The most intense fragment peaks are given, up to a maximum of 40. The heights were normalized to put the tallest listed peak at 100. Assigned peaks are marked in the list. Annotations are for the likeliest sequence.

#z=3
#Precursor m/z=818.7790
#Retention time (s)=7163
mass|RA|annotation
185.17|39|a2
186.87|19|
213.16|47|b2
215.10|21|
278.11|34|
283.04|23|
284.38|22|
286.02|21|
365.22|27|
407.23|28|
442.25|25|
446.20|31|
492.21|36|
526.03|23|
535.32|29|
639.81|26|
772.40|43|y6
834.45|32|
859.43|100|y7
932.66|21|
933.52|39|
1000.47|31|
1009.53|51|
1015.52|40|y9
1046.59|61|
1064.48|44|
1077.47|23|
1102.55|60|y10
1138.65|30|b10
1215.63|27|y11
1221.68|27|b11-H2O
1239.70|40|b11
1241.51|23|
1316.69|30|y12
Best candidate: VLLDRPETTITLSGVSPDQWVK
Estimated confidence: good, 90%
Calculated monoisotopic mass: 2453.3166 Da; Bond coverage: 7 of 21; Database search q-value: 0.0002; Protein match: Aminopeptidase (NPEPPS, A0A671TTU8); Observed mass: 2453.315 Da; Order not fixed by the main ion series: V1-L2, L3-I10, G14-V15, P17-K22

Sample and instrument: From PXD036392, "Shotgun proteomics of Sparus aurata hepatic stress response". The sample was obtained from Sparus aurata. Proteins were proteolysed with trypsin. The instrument used was Q Exactive.